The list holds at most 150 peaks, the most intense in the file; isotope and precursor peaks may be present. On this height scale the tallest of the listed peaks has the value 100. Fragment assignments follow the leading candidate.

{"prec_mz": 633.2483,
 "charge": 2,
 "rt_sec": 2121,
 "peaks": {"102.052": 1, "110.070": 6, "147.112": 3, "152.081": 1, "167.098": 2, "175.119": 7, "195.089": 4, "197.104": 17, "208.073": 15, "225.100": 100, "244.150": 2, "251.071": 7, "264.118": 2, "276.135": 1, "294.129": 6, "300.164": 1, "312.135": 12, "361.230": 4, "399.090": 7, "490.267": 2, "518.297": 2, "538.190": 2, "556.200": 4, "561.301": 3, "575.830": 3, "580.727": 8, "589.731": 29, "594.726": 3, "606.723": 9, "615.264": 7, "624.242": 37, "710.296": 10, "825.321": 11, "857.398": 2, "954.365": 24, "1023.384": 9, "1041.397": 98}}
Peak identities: 175.119 = y(1) +R; 490.267 = y(4) +ESV; 561.301 = y(5) +A; 710.296 = y(6) +C[Methylthio]; 825.321 = y(7) +D; 954.365 = y(8) +E; 1041.397 = y(9) +S; 589.731 = y(10)(2+) +H; 225.100 = b(2) +SH; 312.135 = b(3) +S; 556.200 = b(5) +ED; 1023.384 = y(9)-18; 580.727 = y(10)-18(2+); 538.190 = b(5)-18; 197.104 = a(2); 624.242 = prec-18(2+); 110.070 = immonium H
Best hit: SHSEDC[Methylthio]AESVR
Estimated confidence: 99%
Mods: methylthio (MMTS) blocking on C6; Matched intensity: 82%; Bonds covered: 8 of 10; Source protein: Serine protease K12H4.7 (HPBE_LOCUS12226, A0A3P8CTT8); Location: 173-183; Protein's organism: Heligmosomoides polygyrus

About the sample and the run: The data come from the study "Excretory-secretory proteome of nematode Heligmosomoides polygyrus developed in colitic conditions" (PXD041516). The sample was obtained from Heligmosomoides polygyrus bakeri. Experimental condition: material: excretory-secretory products; time: L4 stage (6 days post infection). Proteins were subjected to digestion with trypsin. What were the spectra measured on? LTQ Orbitrap Elite.